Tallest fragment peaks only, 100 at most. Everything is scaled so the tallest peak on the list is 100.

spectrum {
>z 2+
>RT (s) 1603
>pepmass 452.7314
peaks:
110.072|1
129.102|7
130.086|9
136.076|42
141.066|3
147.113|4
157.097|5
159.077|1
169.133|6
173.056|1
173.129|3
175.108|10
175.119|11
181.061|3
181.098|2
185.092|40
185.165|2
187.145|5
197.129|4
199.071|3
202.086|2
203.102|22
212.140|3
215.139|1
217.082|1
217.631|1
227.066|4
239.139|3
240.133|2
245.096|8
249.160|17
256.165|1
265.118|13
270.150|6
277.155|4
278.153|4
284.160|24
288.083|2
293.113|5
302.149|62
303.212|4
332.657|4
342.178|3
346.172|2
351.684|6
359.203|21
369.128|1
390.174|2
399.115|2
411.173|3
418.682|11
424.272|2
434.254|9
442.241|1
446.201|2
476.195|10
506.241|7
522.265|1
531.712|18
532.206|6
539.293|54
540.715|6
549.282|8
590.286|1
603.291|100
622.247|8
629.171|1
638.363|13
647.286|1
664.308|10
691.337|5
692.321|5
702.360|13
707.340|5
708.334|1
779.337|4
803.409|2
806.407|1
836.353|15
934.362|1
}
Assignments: y1 (175.12); y3 (359.20); y4 (506.24); y5 (603.29); y5²⁺ (302.15); y6 (702.36); y6²⁺ (351.68); y7 (803.41); b2 (203.10); y3-NH3 (342.18); y4-CH4SO (442.24); y5-CH4SO (539.29); y5-CH4SO²⁺ (270.15); y6-CH4SO (638.36); b2-H2O (185.09); b3-H2O (284.16); a2 (175.11); internal-VP-CO (169.13); internal-VP (197.13); internal-PM(ox) (245.10)
Putative peptide: TTVPM(ox)PSR
Confidence: high
Mods: oxidation on M5
Formula: C37H65N11O13S
Theoretical neutral mass: 903.4484 Da
Mass error: -0.2 ppm
Intensity explained: 58%
Bond coverage: 6 of 7
Measured neutral mass: 903.448 Da
Order not fixed by the main ion series: P6-S7

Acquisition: The sample material stems from Homo sapiens. Acquired with HCD fragmentation.